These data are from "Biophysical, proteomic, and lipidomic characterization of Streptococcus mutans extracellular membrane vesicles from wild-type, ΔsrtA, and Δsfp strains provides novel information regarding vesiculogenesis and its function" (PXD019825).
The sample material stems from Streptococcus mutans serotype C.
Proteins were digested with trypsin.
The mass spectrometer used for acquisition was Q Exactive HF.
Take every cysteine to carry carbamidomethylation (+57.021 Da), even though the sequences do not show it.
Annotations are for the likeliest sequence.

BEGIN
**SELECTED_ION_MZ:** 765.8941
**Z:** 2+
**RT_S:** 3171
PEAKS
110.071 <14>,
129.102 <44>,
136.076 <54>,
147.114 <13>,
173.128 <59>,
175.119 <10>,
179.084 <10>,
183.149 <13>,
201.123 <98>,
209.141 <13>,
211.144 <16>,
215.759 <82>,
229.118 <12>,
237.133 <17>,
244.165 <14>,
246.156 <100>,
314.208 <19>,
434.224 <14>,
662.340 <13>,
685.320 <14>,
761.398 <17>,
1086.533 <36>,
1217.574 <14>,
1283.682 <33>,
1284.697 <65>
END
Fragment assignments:
y1: 147.114
y4: 434.224
y6: 662.340
y7: 761.398
y10: 1086.533
y11: 1217.574
b2: 201.123
b3: 314.208
y1-18: 129.102
a2: 173.128
immonium H: 110.071
Proposed sequence: SILMSTHVLDSAEK
Estimated probability: 0.99
Protein match: ABC transporter ATP-binding protein (IGS65_005805, A0AAX1K0Q1)
Organism: Streptococcus mutans
Observed mass: 1529.774 Da
Order taken from the database: S1-I2, S5-H7, L9-D10, S11-E13